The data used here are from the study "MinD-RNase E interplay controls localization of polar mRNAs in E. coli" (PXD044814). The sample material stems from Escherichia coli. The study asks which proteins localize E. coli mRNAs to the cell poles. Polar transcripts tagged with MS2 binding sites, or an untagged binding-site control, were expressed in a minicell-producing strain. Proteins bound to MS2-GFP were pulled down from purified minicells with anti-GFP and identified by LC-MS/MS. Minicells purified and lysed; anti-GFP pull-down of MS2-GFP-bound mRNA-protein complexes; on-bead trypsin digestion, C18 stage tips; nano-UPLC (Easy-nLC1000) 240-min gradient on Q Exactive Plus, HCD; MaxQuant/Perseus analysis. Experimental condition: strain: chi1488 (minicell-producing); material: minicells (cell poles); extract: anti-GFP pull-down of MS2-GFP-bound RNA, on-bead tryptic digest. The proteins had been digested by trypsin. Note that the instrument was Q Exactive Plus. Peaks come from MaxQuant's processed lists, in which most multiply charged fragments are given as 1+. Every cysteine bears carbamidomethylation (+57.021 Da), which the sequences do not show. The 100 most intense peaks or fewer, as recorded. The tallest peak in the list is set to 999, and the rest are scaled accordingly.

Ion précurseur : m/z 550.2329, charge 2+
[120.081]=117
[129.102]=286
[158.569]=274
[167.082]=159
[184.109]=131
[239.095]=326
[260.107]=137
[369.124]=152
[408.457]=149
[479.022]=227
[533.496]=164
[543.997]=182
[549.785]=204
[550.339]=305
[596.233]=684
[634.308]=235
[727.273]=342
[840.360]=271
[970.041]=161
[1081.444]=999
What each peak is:
y5: 596.233
y6 +M: 727.273
y7 +L: 840.360
b2 +QM: 260.107
y1-H2O: 129.102
Assignment: QMLMSDSCK (0.90)
Modifications: only the fixed ones; Molecular formula: C42H74N12O16S3; Calculated mass: 1098.4508 Da; Precursor mass error: +0.4 ppm; Share of listed intensity explained: 31%; Protein's organism: Escherichia coli; Residues whose order the peaks leave open: Q1-M2, S5-K9